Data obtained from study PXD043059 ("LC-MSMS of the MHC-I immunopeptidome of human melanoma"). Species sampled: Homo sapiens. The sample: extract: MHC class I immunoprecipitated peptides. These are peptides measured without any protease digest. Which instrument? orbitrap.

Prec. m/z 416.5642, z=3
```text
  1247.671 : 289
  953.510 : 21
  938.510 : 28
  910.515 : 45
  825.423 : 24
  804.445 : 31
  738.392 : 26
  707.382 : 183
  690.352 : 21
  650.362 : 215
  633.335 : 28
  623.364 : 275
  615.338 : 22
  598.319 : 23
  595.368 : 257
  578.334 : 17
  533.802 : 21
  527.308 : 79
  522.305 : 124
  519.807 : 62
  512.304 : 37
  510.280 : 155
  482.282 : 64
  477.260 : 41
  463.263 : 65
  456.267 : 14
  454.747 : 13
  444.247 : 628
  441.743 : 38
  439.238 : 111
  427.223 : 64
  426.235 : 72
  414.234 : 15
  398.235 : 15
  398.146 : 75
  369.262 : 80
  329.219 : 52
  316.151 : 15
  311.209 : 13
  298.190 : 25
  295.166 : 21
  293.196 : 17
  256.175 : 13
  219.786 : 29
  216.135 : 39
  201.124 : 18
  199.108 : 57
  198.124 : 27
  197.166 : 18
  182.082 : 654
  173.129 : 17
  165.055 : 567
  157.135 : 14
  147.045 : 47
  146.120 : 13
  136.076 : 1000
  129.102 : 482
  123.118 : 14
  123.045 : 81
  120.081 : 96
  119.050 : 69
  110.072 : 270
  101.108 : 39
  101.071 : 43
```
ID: KSLDPGQRALY (0.99)
PTMs: none | Elemental formula: C55H90N16O17 | Calculated monoisotopic mass: 1246.6670 Da | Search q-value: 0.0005 | Order not fixed by the main ion series: K1-S2
Ions assigned: 101.071: imm Q, 101.108: a1, 136.076: imm Y, 173.129: internal SL-CO, 182.082: y1, 198.124: b2-H2O, 199.108: b2-NH3, 201.124: internal SL, 216.135: b2, 295.166: y2, 311.209: b3-H2O, 316.151: internal SLD, 329.219: b3, 426.235: b4-H2O, 427.223: b4-NH3, 439.238: internal PGQR, 441.743: b8²⁺, 444.247: b4, 477.260: b9²⁺, 510.280: internal PGQRA, 522.305: y4, 533.802: b10²⁺, 598.319: b6, 623.364: internal PGQRAL, 633.335: y5-NH3, 650.362: y5, 690.352: y6-NH3, 707.382: y6, 804.445: y7, 953.510: b9, 1247.671: precursor